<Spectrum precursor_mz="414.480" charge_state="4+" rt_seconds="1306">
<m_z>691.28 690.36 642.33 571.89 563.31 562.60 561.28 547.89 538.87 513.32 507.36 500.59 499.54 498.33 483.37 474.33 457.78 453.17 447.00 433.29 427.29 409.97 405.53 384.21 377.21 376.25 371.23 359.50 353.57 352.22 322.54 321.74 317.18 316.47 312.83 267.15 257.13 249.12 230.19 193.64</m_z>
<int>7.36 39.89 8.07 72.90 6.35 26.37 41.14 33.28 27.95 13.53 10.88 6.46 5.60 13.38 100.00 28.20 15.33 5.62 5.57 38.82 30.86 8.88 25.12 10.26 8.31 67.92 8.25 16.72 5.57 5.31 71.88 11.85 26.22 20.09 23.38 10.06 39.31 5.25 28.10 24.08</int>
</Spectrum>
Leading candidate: [TMT6plex]-SPFEHSVEHK[TMT6plex] [99%]
Mods: a TMT 6/10/11-plex tag on the N-terminus and a TMT 6/10/11-plex tag on K10
Chemical formula: C69[13C]8H117N17[15N]2O21
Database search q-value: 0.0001
Species: Homo sapiens
Ions assigned:
y1: 376.25
y2: 513.32
y2²⁺: 257.13
y3: 642.33
y3²⁺: 321.74
y4²⁺: 371.23
y6²⁺: 483.37
y6³⁺: 322.54
y7²⁺: 547.89
y9³⁺: 447.00
b1: 317.18
b3: 561.28
b4: 690.36
b6²⁺: 457.78
b7²⁺: 507.36
b8²⁺: 571.89
b9³⁺: 427.29
y6-H2O²⁺: 474.33
y7-H2O²⁺: 538.87
b7-H2O²⁺: 498.33
precursor-H2O⁴⁺: 409.97
y1+i: 377.21
b4+i: 691.28

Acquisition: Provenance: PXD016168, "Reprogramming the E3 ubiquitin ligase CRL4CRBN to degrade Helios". Organism of origin: Homo sapiens. Recorded for this sample: run type: fraction series; strain: Jurkat; material: cells; health: T-cell acute lymphoblastic leukemia cell line; time: 4 hours; tmt channels: vehicle (DMSO) x3, ALV1 1 µM, ALV2 1 µM; fraction: 6. Protease for the digest: trypsin. MS/MS on Orbitrap Fusion Lumos, fragmentation by CID. Fragment masses are of low resolution, good to about 0.5 m/z.